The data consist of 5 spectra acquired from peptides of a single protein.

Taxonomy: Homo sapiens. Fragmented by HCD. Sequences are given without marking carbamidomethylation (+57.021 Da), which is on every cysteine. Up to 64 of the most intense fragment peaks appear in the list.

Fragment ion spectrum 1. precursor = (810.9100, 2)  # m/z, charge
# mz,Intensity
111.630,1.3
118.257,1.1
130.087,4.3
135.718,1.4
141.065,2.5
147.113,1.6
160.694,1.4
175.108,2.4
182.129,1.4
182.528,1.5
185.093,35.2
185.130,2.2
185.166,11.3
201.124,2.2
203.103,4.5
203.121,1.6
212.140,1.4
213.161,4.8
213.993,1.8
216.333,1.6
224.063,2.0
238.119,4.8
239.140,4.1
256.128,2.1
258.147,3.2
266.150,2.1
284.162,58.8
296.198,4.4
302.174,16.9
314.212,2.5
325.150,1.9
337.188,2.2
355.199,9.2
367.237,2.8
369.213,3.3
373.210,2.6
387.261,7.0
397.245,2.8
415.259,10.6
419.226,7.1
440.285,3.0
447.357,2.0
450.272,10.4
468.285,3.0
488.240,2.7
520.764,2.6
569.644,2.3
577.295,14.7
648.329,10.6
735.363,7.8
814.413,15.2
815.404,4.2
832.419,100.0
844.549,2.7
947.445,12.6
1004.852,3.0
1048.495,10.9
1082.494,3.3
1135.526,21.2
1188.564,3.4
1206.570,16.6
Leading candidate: TTVIASTDPSAGTGSQK 99%
Labelled peaks: 130.087 y(1)-NH3, 147.113 y(1), 175.108 a(2), 185.093 b(2)-H2O, 185.130 internal-IA, 185.166 internal-VI-CO, 201.124 internal-TV, 203.103 b(2), 213.161 internal-VI, 238.119 internal-PSA-H2O, 256.128 internal-PSA, 258.147 y(2)-NH3, 284.162 b(3)-H2O, 302.174 b(3), 373.210 internal-IAST, 387.261 a(4), 397.245 b(4)-H2O, 415.259 b(4), 419.226 y(4), 468.285 b(5)-H2O, 577.295 y(6), 648.329 y(7), 735.363 y(8), 814.413 y(9)-H2O, 832.419 y(9), 947.445 y(10), 1048.495 y(11), 1135.526 y(12), 1188.564 y(13)-H2O, 1206.570 y(13)

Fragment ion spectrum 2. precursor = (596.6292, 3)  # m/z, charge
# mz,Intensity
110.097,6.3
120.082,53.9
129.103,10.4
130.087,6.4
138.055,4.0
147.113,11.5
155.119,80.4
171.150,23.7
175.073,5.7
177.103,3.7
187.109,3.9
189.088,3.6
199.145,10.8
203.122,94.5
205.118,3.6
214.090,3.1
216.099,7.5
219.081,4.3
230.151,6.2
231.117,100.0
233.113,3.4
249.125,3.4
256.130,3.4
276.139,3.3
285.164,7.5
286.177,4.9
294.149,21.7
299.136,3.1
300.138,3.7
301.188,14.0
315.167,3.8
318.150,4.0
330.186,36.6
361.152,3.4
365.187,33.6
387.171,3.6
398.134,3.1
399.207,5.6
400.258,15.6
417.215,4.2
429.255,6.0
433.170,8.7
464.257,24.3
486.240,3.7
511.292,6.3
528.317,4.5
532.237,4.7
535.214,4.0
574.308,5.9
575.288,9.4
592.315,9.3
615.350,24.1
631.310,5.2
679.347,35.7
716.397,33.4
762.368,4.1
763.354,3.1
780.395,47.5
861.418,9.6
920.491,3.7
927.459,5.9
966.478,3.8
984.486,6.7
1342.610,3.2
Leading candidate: VMVVSSSNGFTSQVAM[Oxidation]K 99%
Labelled peaks: 120.082 immonium F, 129.103 y(1)-H2O, 130.087 y(1)-NH3, 147.113 y(1), 171.150 internal-VV-CO, 175.073 internal-SS, 187.109 internal-VS, 189.088 internal-TS, 199.145 internal-VV, 203.122 a(2), 216.099 internal-SQ, 219.081 internal-AM[Oxidation], 230.151 y(2)-CH4SO, 231.117 b(2), 249.125 internal-FT, 276.139 y(2)-H2O, 286.177 internal-VVS, 294.149 y(2), 301.188 y(3)-CH4SO, 315.167 internal-SQV, 318.150 internal-VAM[Oxidation], 330.186 b(3), 365.187 y(3), 400.258 y(4)-CH4SO, 417.215 internal-MVVS, 429.255 b(4), 464.257 y(4), 528.317 y(5)-CH4SO, 575.288 y(5)-NH3, 592.315 y(5), 615.350 y(6)-CH4SO, 679.347 y(6), 716.397 y(7)-CH4SO, 780.395 y(7), 861.418 b(9), 920.491 y(9)-CH4SO, 927.459 y(8), 966.478 y(9)-H2O, 984.486 y(9), 1342.610 y(13)-NH3

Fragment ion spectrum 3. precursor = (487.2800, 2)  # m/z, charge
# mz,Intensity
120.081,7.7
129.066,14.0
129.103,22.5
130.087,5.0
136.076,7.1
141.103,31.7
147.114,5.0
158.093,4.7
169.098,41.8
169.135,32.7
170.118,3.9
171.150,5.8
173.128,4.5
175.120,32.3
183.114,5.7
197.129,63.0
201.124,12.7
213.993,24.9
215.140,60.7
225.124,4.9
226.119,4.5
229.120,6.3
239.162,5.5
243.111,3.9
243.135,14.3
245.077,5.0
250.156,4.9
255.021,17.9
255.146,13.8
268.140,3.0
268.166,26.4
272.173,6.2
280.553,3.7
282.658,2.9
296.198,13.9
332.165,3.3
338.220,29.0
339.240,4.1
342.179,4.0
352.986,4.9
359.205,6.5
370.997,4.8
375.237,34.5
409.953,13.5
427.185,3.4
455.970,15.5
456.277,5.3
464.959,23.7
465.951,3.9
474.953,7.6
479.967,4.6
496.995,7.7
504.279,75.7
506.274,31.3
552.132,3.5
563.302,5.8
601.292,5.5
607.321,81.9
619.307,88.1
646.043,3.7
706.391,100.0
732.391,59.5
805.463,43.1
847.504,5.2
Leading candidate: APVVTFSPR 99%
Labelled peaks: 120.081 immonium F, 141.103 a(2), 158.093 y(1)-NH3, 169.098 b(2), 175.120 y(1), 250.156 b(3)-H2O, 255.146 y(2)-NH3, 268.166 b(3), 272.173 y(2), 296.198 internal-PVV, 342.179 y(3)-NH3, 359.205 y(3), 506.274 y(4), 607.321 y(5), 706.391 y(6), 805.463 y(7)

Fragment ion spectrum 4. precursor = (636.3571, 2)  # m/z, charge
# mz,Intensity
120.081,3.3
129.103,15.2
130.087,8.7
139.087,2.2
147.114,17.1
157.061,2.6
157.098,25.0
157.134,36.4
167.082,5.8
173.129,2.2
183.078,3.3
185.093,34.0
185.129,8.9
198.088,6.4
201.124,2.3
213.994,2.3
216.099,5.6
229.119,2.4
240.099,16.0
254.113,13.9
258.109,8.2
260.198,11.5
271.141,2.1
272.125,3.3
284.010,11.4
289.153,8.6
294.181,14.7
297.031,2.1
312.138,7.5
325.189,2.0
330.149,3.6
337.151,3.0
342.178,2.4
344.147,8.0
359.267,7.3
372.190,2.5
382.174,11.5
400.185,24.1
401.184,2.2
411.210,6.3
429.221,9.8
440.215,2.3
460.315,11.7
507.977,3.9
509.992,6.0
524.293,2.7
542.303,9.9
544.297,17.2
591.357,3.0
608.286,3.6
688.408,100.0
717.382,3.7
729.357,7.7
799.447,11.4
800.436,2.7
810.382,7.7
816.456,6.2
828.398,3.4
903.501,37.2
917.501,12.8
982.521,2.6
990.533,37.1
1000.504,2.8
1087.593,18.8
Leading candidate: AIPSSQPMTVLK 99%
Labelled peaks: 129.103 y(1)-H2O, 130.087 y(1)-NH3, 147.114 y(1), 157.098 internal-PS-CO, 157.134 a(2), 167.082 internal-PS-H2O, 173.129 internal-TV-CO, 185.093 internal-PS, 185.129 b(2), 198.088 internal-SQ-H2O, 201.124 internal-TV, 216.099 internal-SQ, 254.113 internal-PSS-H2O, 260.198 y(2), 272.125 internal-PSS, 312.138 internal-PMT-H2O, 330.149 internal-PMT, 359.267 y(3), 400.185 internal-PSSQ, 429.221 internal-PMTV, 460.315 y(4), 542.303 internal-PMTVL, 544.297 y(10)++, 591.357 y(5), 688.408 y(6), 799.447 y(7)-NH3, 903.501 y(8), 990.533 y(9), 1087.593 y(10)

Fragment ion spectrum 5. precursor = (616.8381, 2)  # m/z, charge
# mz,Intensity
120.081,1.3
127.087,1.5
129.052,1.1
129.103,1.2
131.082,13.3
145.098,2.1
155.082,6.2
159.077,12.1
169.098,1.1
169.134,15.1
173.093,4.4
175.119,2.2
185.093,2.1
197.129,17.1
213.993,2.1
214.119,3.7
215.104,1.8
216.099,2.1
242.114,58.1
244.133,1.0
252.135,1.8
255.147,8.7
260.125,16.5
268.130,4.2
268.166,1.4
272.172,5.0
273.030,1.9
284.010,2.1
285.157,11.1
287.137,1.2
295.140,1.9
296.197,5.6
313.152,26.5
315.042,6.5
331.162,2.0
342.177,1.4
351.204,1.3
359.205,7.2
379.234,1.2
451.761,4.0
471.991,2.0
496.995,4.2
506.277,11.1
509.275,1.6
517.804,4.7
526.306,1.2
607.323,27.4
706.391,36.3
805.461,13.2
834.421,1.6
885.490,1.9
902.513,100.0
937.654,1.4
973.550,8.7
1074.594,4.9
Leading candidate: SATAPVVTFSPR 99%
Labelled peaks: 120.081 immonium F, 131.082 a(2), 145.098 internal-AT-CO, 155.082 internal-AT-H2O, 159.077 b(2), 169.098 internal-AP, 169.134 internal-PV-CO, 173.093 internal-AT, 175.119 y(1), 185.093 internal-SP, 197.129 internal-PV, 242.114 b(3)-H2O, 244.133 internal-ATA, 255.147 y(2)-NH3, 260.125 b(3), 268.166 internal-APV, 272.172 y(2), 296.197 internal-PVV, 313.152 b(4)-H2O, 331.162 b(4), 342.177 y(3)-NH3, 359.205 y(3), 451.761 y(8)++, 506.277 y(4), 509.275 b(6)-H2O, 607.323 y(5), 706.391 y(6), 805.461 y(7), 885.490 y(8)-NH3, 902.513 y(8), 973.550 y(9), 1074.594 y(10)

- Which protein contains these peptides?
  ETS-related transcription factor Elf-1 (ELF1, P32519).

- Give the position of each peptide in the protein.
  TTVIASTDPSAGTGSQK (449-465), AIPSSQPMTVLK (470-481), SATAPVVTFSPR (529-540), APVVTFSPR (532-540), VMVVSSSNGFTSQVAMK (593-609).

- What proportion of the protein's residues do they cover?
  Coverage = 58/619 residues = 9%.